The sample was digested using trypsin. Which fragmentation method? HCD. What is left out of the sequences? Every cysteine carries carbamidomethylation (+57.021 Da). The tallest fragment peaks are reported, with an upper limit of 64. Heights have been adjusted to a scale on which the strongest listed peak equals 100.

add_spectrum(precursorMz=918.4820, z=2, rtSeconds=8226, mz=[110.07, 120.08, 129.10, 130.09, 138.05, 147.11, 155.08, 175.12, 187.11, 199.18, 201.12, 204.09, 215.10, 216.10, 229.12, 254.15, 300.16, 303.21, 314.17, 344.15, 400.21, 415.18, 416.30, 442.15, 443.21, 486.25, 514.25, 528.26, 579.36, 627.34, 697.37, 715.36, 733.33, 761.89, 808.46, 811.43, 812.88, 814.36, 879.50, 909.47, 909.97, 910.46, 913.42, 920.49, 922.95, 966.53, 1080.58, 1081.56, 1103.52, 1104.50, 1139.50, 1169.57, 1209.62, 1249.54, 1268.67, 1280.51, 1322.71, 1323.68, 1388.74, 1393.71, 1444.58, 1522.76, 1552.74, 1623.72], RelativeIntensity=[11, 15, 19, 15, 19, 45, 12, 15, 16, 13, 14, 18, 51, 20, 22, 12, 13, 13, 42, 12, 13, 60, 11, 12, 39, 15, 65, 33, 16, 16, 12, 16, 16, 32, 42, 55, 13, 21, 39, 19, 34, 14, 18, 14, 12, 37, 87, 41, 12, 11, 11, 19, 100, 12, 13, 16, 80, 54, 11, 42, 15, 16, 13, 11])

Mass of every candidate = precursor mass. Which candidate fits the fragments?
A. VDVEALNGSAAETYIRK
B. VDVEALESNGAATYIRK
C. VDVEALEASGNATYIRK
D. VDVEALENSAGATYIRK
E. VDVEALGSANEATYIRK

It is D, VDVEALENSAGATYIRK.

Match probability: 0.99
Fragment assignments:
y11	1209.62
y10	1080.58
y12	1322.71
b5	514.25
DVEA internal	415.18
y15(2+)	811.43
b2	215.10
y1	147.11
y7	808.46
b3	314.17
y8	879.50
b4	443.21
y9	966.53
p-NH3(2+)	909.97
y14(2+)	761.89
VE internal	229.12
SAG internal	216.10
p-H2O(2+)	909.47
y1-H2O	129.10
a2	187.11
y14	1522.76
y4	579.36
b6	627.34
y1-NH3	130.09
a5	486.25
VE-CO internal	201.12
y2	303.21
VEA internal	300.16
DVE internal	344.15
y13(2+)	697.37
b12-NH3	1139.50
y3	416.30